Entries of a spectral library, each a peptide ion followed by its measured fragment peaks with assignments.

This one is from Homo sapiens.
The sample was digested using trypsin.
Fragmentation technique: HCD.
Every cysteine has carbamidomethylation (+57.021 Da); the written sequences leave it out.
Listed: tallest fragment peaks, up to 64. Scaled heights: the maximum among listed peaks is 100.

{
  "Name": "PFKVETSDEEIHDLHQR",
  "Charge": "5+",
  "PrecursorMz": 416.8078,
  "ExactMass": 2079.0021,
  "peaks": {"110.072": [91, "imm H"], "120.081": [19, "imm F"], "129.102": 42, "136.076": 8, "157.061": 8, "166.061": 11, "173.129": 27, "175.119": [35, "y1+"], "195.113": 6, "201.123": [25, "int(VE-CO)"], "203.066": [11, "int(SD)"], "217.134": [31, "a2+"], "220.622": [39, "y3++"], "223.155": [8, "int(IH-CO)"], "229.117": [7, "int(VE)"], "234.123": 10, "241.082": [9, "int(EE-H2O)"], "245.076": [12, "int(DE)"], "245.129": [14, "b2+"], "251.150": [22, "int(IH)"], "253.093": [39, "int(HD)"], "259.093": [8, "int(EE)"], "269.144": [9, "y6+++"], "269.475": 7, "276.171": [12, "int(FK)"], "277.164": [34, "y4++"], "286.151": [16, "y2-NH3+"], "303.178": [63, "y2+"], "333.004": 9, "334.678": [14, "y5++"], "348.167": 13, "359.242": 8, "366.177": [18, "int(IHD)"], "374.119": [8, "int(DEE)"], "375.238": [7, "int(FKV)"], "386.860": 7, "394.700": 7, "403.207": [100, "y6++"], "440.237": [46, "y3+"], "443.722": [7, "b8-H2O++"], "452.725": [15, "b8++"], "459.748": [16, "y7++"], "460.257": 9, "484.257": 9, "515.265": [16, "y8-H2O++"], "524.268": [11, "y8++"], "532.311": 17, "553.322": [63, "y4+"], "554.802": 12, "555.300": 18, "570.782": 9, "579.786": [14, "y9-H2O++"], "580.289": [14, "y9-H2O++ iso1"], "588.791": [10, "y9++"], "611.295": 12, "631.380": 24, "646.304": [9, "y10++"], "646.805": [9, "y10++ iso1"], "651.324": [8, "y5-NH3+"], "660.321": 8, "668.348": [75, "y5+"], "690.323": 7, "805.406": [24, "y6+"], "807.400": 11}
}
How sure: 0.99

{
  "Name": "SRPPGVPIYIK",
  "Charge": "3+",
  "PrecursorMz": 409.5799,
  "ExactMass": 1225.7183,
  "peaks": {"110.072": 17, "111.518": 3, "111.525": 3, "120.081": 2, "124.823": 2, "125.124": 2, "129.102": [27, "y1-H2O+"], "130.087": [14, "y1-NH3+"], "136.076": [6, "imm Y"], "147.113": [29, "y1+"], "155.082": [4, "int(PG)"], "158.045": 2, "173.128": 2, "175.119": 7, "183.149": [37, "int(PI-CO)"], "205.629": 3, "211.144": [34, "int(PI)"], "227.113": [21, "b2-NH3+"], "244.140": [16, "b2+"], "246.912": 3, "249.160": [15, "int(IY-CO)"], "251.148": 4, "260.198": [13, "y2+"], "269.161": 5, "277.157": [10, "int(IY)"], "283.674": 20, "297.672": [5, "b6++"], "317.202": [32, "y5++"], "319.788": 3, "323.208": 6, "329.193": 4, "341.194": [4, "b3+"], "374.209": [32, "int(PIY)"], "423.262": [23, "y3+"], "450.132": 3, "459.297": 5, "467.272": [17, "a5+"], "468.283": 5, "478.248": 4, "479.244": 4, "495.266": [100, "b5+"], "536.340": [16, "y4+"], "566.342": [35, "a6+"], "594.335": [22, "b6+"], "633.397": [28, "y5+"], "641.252": 4, "1171.624": 5}
}
How sure: 0.99

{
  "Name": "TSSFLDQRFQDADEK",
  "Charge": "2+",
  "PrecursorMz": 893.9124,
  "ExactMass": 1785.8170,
  "peaks": {"114.340": 7, "120.080": [8, "imm F"], "120.880": 7, "129.102": [17, "y1-H2O+"], "129.288": 7, "130.086": [9, "y1-NH3+"], "147.113": [42, "y1+"], "159.266": 7, "161.092": [19, "a2+"], "168.040": 7, "177.901": 8, "189.087": [18, "b2+"], "212.012": 9, "217.868": 7, "225.329": 8, "238.119": 8, "251.253": 7, "258.109": [24, "b3-H2O+"], "258.145": [40, "y2-H2O+"], "276.119": [11, "b3+"], "276.156": [95, "y2+"], "289.086": 14, "305.183": 18, "312.382": 8, "360.121": 38, "377.184": 12, "391.181": [30, "y3+"], "405.179": [16, "b4-H2O+"], "420.212": 17, "423.187": [8, "b4+"], "458.118": 7, "462.219": [32, "y4+"], "469.186": 8, "474.217": 14, "477.422": 8, "536.959": 8, "549.359": 8, "574.169": 8, "577.253": 14, "589.245": 12, "605.253": 11, "679.488": 9, "776.359": 9, "813.545": 8, "843.406": 14, "861.408": 18, "884.933": 27, "1136.573": 30, "1171.490": 10, "1210.638": 15, "1227.716": 8, "1251.615": 29, "1287.425": 9, "1325.369": 11, "1325.605": [57, "b11+"], "1357.986": 8, "1364.710": 24, "1396.710": 24, "1511.192": 15, "1511.680": [100, "b13+"], "1598.823": 16, "1612.813": 19, "1640.816": 23, "1683.026": 15}
}
How sure: 0.99

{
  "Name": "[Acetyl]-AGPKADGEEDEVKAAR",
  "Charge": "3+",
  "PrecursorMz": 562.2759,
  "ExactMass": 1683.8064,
  "peaks": {"129.102": 94, "130.050": 5, "130.086": 6, "147.113": 7, "155.082": [5, "int(GP)"], "158.093": [5, "y1-NH3+"], "173.093": 6, "175.119": [27, "y1+"], "187.072": [10, "int(AD)"], "195.113": 5, "199.109": 5, "201.124": 5, "214.635": [5, "y4-NH3++"], "217.082": [6, "int(ED-CO)"], "218.150": 7, "223.148": [12, "y4++"], "226.155": [23, "int(PK)"], "227.067": [8, "int(ED-H2O)"], "227.103": 7, "240.135": [12, "a3+"], "245.077": [15, "int(ED)"], "246.156": [13, "y2+"], "254.114": 7, "272.682": [16, "y5++"], "283.177": [5, "int(GPK)"], "317.194": [64, "y3+"], "328.198": [19, "y6-H2O++"], "364.199": 18, "394.717": [13, "y7++"], "425.251": 6, "428.263": [6, "y4-NH3+"], "435.235": 10, "444.246": 10, "445.288": [100, "y4+"], "450.233": [8, "b5-NH3+"], "453.246": 21, "459.238": [7, "y8++"], "483.255": 5, "544.357": [45, "y5+"], "552.270": [10, "y10++"], "556.275": [7, "precursor-H2O+++"], "564.277": [5, "b6-H2O+"], "582.288": [20, "b6+"], "607.787": 6, "612.298": 7, "616.791": 5, "621.300": [9, "b7-H2O+"], "639.310": [14, "b7+"], "652.311": 11, "669.321": 6, "673.401": [22, "y6+"], "707.842": 6, "716.358": 6, "750.342": [15, "b8-H2O+"], "757.381": 5, "768.353": [18, "b8+"], "788.427": [27, "y7+"], "897.392": [8, "b9+"], "899.463": [5, "y8-H2O+"], "917.470": [13, "y8+"], "994.411": [6, "b10-H2O+"], "1012.423": [25, "b10+"], "1103.536": [7, "y10+"], "1141.465": [7, "b11+"]}
}
How sure: 0.99